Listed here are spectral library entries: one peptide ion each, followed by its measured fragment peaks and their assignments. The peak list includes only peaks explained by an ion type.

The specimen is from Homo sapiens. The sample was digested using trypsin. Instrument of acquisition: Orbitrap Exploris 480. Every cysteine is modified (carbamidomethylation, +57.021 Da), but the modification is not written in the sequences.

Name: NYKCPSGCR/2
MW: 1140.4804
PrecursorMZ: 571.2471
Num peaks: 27
133.043 2 immonium C(cam)
136.076 19 immonium Y
158.093 2 y1-NH3+
175.118 7 y1+
250.119 51 a2+
261.087 2 b2-NH3+
278.114 11 b2+
289.133 4 internal KC
292.165 8 internal YK
368.646 2 y6++
389.184 7 b3-NH3+
392.171 3 y3+
406.208 3 b3+
424.183 2 y7-NH3++
432.694 21 y7++
462.179 3 y4-NH3+
479.205 5 y4+
514.223 7 y8++
549.216 4 b4-NH3+
559.229 4 y5-NH3+
562.731 7 precursor-NH3++
566.239 12 b4+
576.256 100 y5+
718.282 3 y6-H2O+
736.286 91 y6+
847.362 3 y7-NH3+
864.381 38 y7+
Probability correct: 0.99

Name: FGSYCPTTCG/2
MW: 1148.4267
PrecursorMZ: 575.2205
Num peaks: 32
120.081 67 immonium F
133.043 80 immonium C(cam)
136.075 28 immonium Y
171.114 11 internal PT-CO
177.103 6 a2+
181.097 23 internal PT-H2O
199.108 11 internal PT
205.097 29 b2+
218.060 13 y2-H2O+
234.090 6 internal TC-CO
236.070 100 y2+
262.085 24 internal TC
264.135 11 a3+
274.119 13 b3-H2O+
282.145 23 internal PTT-H2O
292.130 18 b3+
300.156 13 internal PTT
319.107 6 y3-H2O+
324.101 9 internal YC
337.118 30 y3+
341.129 5 internal CPT-H2O
359.139 10 internal CPT
427.197 14 a4+
437.180 7 b4-H2O+
455.192 6 b4+
460.186 8 internal CPTT
468.155 5 internal GSYC
535.219 50 y5+
587.230 7 a5+
597.211 10 b5-H2O+
615.224 14 b5+
795.317 4 b7-H2O+
Probability correct: 0.99

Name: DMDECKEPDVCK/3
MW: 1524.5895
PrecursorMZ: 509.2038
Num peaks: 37
129.102 31 y1-H2O+
130.086 9 y1-NH3+
133.043 30 immonium C(cam)
147.112 13 y1+
213.087 5 internal PD
217.082 9 internal DE-CO
219.080 100 a2+
229.064 4 b2-H2O+
245.077 8 internal DE
247.075 18 b2+
260.107 4 internal VC
289.134 22 y2-H2O+
290.080 3 internal EC
290.117 3 y2-NH3+
307.143 42 y2+
309.650 13 y5++
312.155 7 internal PDV
362.103 5 b3+
387.099 3 internal DEC-H2O
405.108 12 internal DEC
406.211 20 y3+
418.178 8 internal ECK
472.185 8 internal PDVC
518.233 21 y8++
521.239 12 y4+
533.207 4 internal DECK
573.753 9 y9-H2O++
574.248 6 y9-NH3++
582.757 7 y9++
600.281 3 y5-H2O+
618.292 63 y5+
631.265 7 y10-H2O++
640.271 29 y10++
729.325 18 y6-H2O+
747.338 13 y6+
875.433 8 y7+
1035.452 6 y8+
Probability correct: 0.99

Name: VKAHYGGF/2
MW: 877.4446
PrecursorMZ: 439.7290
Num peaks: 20
120.081 100 immonium F
136.075 39 immonium Y
166.086 65 y1+
223.108 30 y2+
228.172 10 b2+
278.113 8 internal YGG
280.131 9 y3+
337.198 9 internal KAH
357.188 8 b7++
372.166 34 internal AHY
381.686 7 y7-NH3++
390.192 21 y7++
430.725 6 precursor-H2O++
436.269 8 b4+
443.190 14 y4+
500.263 14 internal KAHY
580.249 24 y5+
651.286 48 y6+
713.387 9 b7+
779.383 50 y7+
Probability correct: 0.99